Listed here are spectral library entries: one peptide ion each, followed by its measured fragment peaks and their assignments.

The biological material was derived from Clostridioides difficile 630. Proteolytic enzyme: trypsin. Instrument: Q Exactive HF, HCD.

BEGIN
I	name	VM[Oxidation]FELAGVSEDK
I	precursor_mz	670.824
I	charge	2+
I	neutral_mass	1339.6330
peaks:
- 102.056 ... 5% (imm. E)
- 120.081 ... 39% (imm. F)
- 129.103 ... 59% (y1-H2O)
- 130.087 ... 22% (y1-NH3)
- 136.076 ... 42%
- 147.113 ... 27% (y1)
- 155.081 ... 4%
- 155.118 ... 14%
- 166.087 ... 100%
- 173.094 ... 4%
- 175.118 ... 5%
- 183.113 ... 19% (b2-CH4SO)
- 185.164 ... 4%
- 187.071 ... 4%
- 197.129 ... 12%
- 199.180 ... 4%
- 200.142 ... 4%
- 201.123 ... 11%
- 226.119 ... 4%
- 230.084 ... 12%
- 235.145 ... 13%
- 244.131 ... 5% (y2-H2O)
- 247.112 ... 47% (b2)
- 260.197 ... 5%
- 262.140 ... 16% (y2)
- 263.103 ... 6%
- 263.139 ... 5%
- 275.209 ... 6%
- 277.119 ... 5%
- 294.181 ... 5%
- 295.110 ... 6%
- 304.162 ... 4%
- 305.984 ... 12%
- 326.171 ... 35%
- 334.140 ... 4%
- 373.170 ... 4% (y3-H2O)
- 394.182 ... 7% (b3)
- 424.157 ... 5% (internal M[Oxidation]FE)
- 450.273 ... 4%
- 478.213 ... 33% (y4)
- 537.241 ... 4% (internal M[Oxidation]FEL)
- 594.292 ... 4%
- 634.303 ... 30% (y6)
- 661.864 ... 4%
- 692.364 ... 4%
- 693.350 ... 5%
- 700.357 ... 4%
- 705.342 ... 29% (y7)
- 706.334 ... 4%
- 724.351 ... 4%
- 771.438 ... 4%
- 806.433 ... 4%
- 818.427 ... 31% (y8)
- 869.435 ... 11%
- 870.452 ... 12%
- 892.469 ... 4%
- 893.469 ... 11%
- 900.542 ... 14%
- 901.552 ... 31%
- 947.471 ... 19% (y9)
- 948.461 ... 4%
- 970.539 ... 4%
- 1080.571 ... 6%
- 1094.539 ... 62% (y10)
END
How sure: 99%

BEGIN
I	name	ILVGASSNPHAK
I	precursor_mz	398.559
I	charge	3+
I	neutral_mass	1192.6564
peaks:
- 101.071 ... 14% (internal GA-CO)
- 110.072 ... 7% (imm. H)
- 115.087 ... 2%
- 120.081 ... 3%
- 129.066 ... 12% (internal GA)
- 129.102 ... 29% (y1-H2O)
- 130.087 ... 9% (y1-NH3)
- 131.082 ... 9% (internal AS-CO)
- 136.076 ... 9%
- 147.113 ... 14% (y1)
- 157.097 ... 32% (internal VG)
- 159.077 ... 3% (internal AS)
- 166.062 ... 3%
- 171.076 ... 3%
- 175.073 ... 2% (internal SS)
- 175.119 ... 2%
- 183.114 ... 7%
- 185.165 ... 32% (internal LV-CO)
- 198.087 ... 2% (internal GAS-H2O)
- 199.181 ... 100% (a2)
- 202.082 ... 2% (internal SN)
- 207.124 ... 2% (internal PH-CO)
- 209.104 ... 8% (internal HA)
- 211.001 ... 11%
- 213.159 ... 7% (internal LV)
- 216.098 ... 3% (internal GAS)
- 218.150 ... 10% (y2)
- 227.176 ... 37% (b2)
- 228.135 ... 8% (internal VGA)
- 234.146 ... 3%
- 235.119 ... 21% (internal PH)
- 270.181 ... 3% (internal LVG)
- 306.155 ... 3% (internal PHA)
- 355.210 ... 8% (y3)
- 365.195 ... 2%
- 370.687 ... 8% (y7++)
- 406.207 ... 4% (y8++)
- 425.712 ... 3% (y9-H2O++)
- 434.251 ... 3% (y4-H2O)
- 434.719 ... 7% (y9++)
- 452.261 ... 46% (y4)
- 483.266 ... 4%
- 523.228 ... 3%
- 537.102 ... 2%
- 545.302 ... 2%
- 566.298 ... 8% (y5)
- 568.252 ... 3%
- 569.256 ... 4%
- 594.265 ... 9%
- 623.292 ... 2%
- 651.288 ... 4%
- 653.337 ... 23% (y6)
- 660.374 ... 3%
- 694.337 ... 2%
- 722.329 ... 10%
- 740.367 ... 47% (y7)
- 811.409 ... 15% (y8)
- 851.413 ... 2% (y9-NH3)
- 868.429 ... 66% (y9)
- 1154.396 ... 2%
END
How sure: 99%

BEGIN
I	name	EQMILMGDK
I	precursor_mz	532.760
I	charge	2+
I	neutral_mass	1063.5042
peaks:
- 102.055 ... 16% (a1)
- 104.053 ... 33% (imm. M)
- 113.072 ... 9%
- 120.082 ... 12%
- 129.066 ... 57%
- 129.103 ... 41% (y1-H2O)
- 130.087 ... 17% (y1-NH3)
- 136.076 ... 16%
- 138.055 ... 9%
- 147.078 ... 11%
- 147.113 ... 33% (y1)
- 149.045 ... 21%
- 157.134 ... 7%
- 167.056 ... 13%
- 169.134 ... 5%
- 175.120 ... 10%
- 185.129 ... 6%
- 195.077 ... 7%
- 199.180 ... 6% (internal IL-CO)
- 212.103 ... 14%
- 217.137 ... 33% (internal MI-CO)
- 221.085 ... 39%
- 223.072 ... 7%
- 225.043 ... 36%
- 226.119 ... 7%
- 227.023 ... 6%
- 227.175 ... 5% (internal IL)
- 239.095 ... 47%
- 240.098 ... 65% (b2-H2O)
- 241.079 ... 9% (b2-NH3)
- 245.133 ... 22% (internal MI)
- 258.109 ... 19% (b2)
- 262.140 ... 15% (y2)
- 272.176 ... 7%
- 276.137 ... 5%
- 278.113 ... 5%
- 281.051 ... 6%
- 295.103 ... 7%
- 295.141 ... 12%
- 299.063 ... 24%
- 304.096 ... 6% (internal MGD)
- 319.162 ... 66% (y3)
- 343.143 ... 6%
- 358.218 ... 11% (internal MIL)
- 371.139 ... 45% (b3-H2O)
- 417.181 ... 5% (internal LMGD)
- 439.203 ... 6%
- 450.202 ... 73% (y4)
- 456.229 ... 9%
- 460.251 ... 5%
- 484.225 ... 10% (b4-H2O)
- 563.287 ... 100% (y5)
- 574.339 ... 6%
- 647.368 ... 5%
- 676.371 ... 44% (y6)
- 731.405 ... 13%
- 732.407 ... 24%
- 760.453 ... 5%
- 764.381 ... 7%
- 792.391 ... 6%
- 807.411 ... 47% (y7)
- 815.446 ... 12%
- 886.485 ... 6%
- 950.484 ... 5%
END
How sure: 99%

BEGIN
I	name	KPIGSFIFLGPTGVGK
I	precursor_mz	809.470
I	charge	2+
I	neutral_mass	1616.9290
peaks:
- 102.056 ... 7%
- 120.081 ... 31% (imm. F)
- 129.103 ... 73% (y1-H2O)
- 130.087 ... 13% (y1-NH3)
- 136.076 ... 51%
- 147.113 ... 27% (y1)
- 148.195 ... 6%
- 159.076 ... 6% (internal TG)
- 183.150 ... 22%
- 186.124 ... 7% (y2-H2O)
- 191.118 ... 9%
- 204.134 ... 47% (y2)
- 215.139 ... 9%
- 226.155 ... 22% (b2)
- 228.135 ... 7%
- 238.120 ... 7%
- 252.134 ... 22%
- 299.138 ... 8%
- 305.966 ... 6%
- 306.000 ... 9%
- 321.229 ... 35% (b3-H2O)
- 339.166 ... 9%
- 339.240 ... 9% (b3)
- 357.177 ... 6%
- 360.226 ... 28% (y4)
- 365.219 ... 100%
- 393.211 ... 13%
- 421.131 ... 6%
- 434.242 ... 7%
- 462.234 ... 53%
- 480.245 ... 12%
- 558.328 ... 12% (y6)
- 561.304 ... 12%
- 575.314 ... 7%
- 615.345 ... 55% (y7)
- 616.361 ... 10%
- 644.375 ... 8%
- 728.430 ... 25% (y8)
- 743.455 ... 8% (b7)
- 745.419 ... 10% (y15++)
- 755.313 ... 8%
- 800.463 ... 25% (precursor-H2O++)
- 800.967 ... 31% (precursor-NH3++)
- 875.502 ... 38% (y9)
- 941.425 ... 28%
- 1003.594 ... 29% (b9)
- 1040.489 ... 34%
- 1060.625 ... 11% (b10)
- 1135.667 ... 7% (y11)
- 1222.742 ... 7%
- 1226.591 ... 28%
- 1279.706 ... 30% (y13)
- 1392.805 ... 14% (y14)
- 1414.816 ... 9% (b14)
- 1489.841 ... 10% (y15)
END
How sure: 99%